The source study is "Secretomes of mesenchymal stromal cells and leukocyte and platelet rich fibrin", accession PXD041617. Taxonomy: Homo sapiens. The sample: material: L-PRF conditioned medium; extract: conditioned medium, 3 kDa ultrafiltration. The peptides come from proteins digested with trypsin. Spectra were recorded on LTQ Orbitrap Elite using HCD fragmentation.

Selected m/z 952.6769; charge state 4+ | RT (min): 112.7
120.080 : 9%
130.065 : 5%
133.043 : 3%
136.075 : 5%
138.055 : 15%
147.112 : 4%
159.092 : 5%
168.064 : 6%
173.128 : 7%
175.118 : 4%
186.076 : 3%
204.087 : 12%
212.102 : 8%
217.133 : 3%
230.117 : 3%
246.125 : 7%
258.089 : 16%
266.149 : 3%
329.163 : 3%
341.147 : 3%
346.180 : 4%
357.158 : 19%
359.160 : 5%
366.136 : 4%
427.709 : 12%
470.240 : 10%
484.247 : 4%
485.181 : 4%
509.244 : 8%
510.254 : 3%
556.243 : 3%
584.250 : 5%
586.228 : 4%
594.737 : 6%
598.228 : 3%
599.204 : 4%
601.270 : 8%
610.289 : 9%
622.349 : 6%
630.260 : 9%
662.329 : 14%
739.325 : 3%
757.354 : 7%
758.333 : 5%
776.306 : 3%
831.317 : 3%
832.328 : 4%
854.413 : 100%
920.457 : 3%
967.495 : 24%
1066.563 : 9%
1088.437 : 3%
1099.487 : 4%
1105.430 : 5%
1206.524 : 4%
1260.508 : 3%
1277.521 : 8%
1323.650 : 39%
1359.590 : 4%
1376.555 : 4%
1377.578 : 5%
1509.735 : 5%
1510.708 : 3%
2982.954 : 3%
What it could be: {"C[Carbamidomethyl]LGNGVSC[Carbamidomethyl]QETAVTQTYGGNSNGEPC[Carbamidomethyl]VLPFTYNGR": "90%"}
Mass error: +1.6 ppm
Share of listed intensity explained: 68%
Bonds covered: 13 of 34
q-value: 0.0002
Termini: one end was not made by the enzyme
Order not fixed by the main ion series: C1-V6, S7-E10, T11-A12, V13-N22, G23-E24, P25-C26, N33-G34
Interpreted peaks: imm. F at 120.080; a1 at 133.043; imm. Y at 136.075; y1 at 175.118; a2 at 246.125; int. PC[Carbamidomethyl] at 258.089; y3-17 at 329.163; y3 at 346.180; int. PC[Carbamidomethyl]V at 357.158; y7^2+ at 427.709; int. PC[Carbamidomethyl]VL at 470.240; y8^2+ at 484.247; b5-17 at 485.181; y4 at 509.244; b6-17 at 584.250; b6 at 601.270; y5 at 610.289; y11^2+ at 662.329; y6 at 757.354; b8-17 at 831.317; y7 at 854.413; y8 at 967.495; y9 at 1066.563; b10 at 1105.430; b12-17 at 1260.508; b12 at 1277.521; y11 at 1323.650; b13-17 at 1359.590; y13 at 1509.735